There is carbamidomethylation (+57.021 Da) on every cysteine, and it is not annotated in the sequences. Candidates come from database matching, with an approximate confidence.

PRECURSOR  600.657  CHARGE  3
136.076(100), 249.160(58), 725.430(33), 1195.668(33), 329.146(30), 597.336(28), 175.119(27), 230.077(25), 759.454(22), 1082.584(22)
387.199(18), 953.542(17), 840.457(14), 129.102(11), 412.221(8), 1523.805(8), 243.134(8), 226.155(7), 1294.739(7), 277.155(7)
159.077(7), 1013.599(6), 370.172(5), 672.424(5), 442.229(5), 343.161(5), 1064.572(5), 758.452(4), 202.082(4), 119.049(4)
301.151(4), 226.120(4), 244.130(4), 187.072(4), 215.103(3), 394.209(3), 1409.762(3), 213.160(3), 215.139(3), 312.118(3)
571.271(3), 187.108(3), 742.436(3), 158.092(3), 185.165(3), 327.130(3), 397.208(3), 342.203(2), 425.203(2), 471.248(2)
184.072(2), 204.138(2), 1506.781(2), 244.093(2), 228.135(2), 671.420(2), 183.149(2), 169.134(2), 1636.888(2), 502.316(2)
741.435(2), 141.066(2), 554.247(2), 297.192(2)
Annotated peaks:
mz,ion
136.076,imm. Y
158.092,y1-NH3
175.119,y1
185.165,int(VL-CO)
187.108,int(DV-CO)
202.082,int(ND-CO)
213.160,int(VL)
215.103,int(DV)
215.139,int(LE-CO)
226.155,int(KP)
228.135,int(IN)
230.077,int(ND)
243.134,int(LE)
244.130,int(DK)
249.160,a2
277.155,b2
329.146,int(NDV)
342.203,int(VLE)
343.161,int(IND)
370.172,y3-NH3
387.199,y3
412.221,y7-NH3²⁺
442.229,int(INDV)
471.248,int(LELD)
597.336,y5
725.430,y6
840.457,y7
953.542,y8
1064.572,y9-H2O
1082.584,y9
1195.668,y10
1294.739,y11
1409.762,y12
1506.781,y13-NH3
1523.805,y13
1636.888,y14
Top candidate: YINDVLELDKPIPDR
Conf.: almost certain, 99%
Modified residues: none | Explained intensity: 82% | Backbone bonds with an ion: 12 of 14 | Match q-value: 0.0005 | Residues the ladder does not order: P11-I12, P13-D14

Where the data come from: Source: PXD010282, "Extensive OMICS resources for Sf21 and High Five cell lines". The study covers Spodoptera frugiperda and Trichoplusia ni. Experimental condition: strain: Sf21; material: cells; extract: tryptic peptides, high pH reversed-phase prefractionated; method: MaxQuant Andromeda peak list, HCD FTMS. Proteins were digested with trypsin. Fragment peaks have been charge-reduced to 1+ wherever their charge could be determined.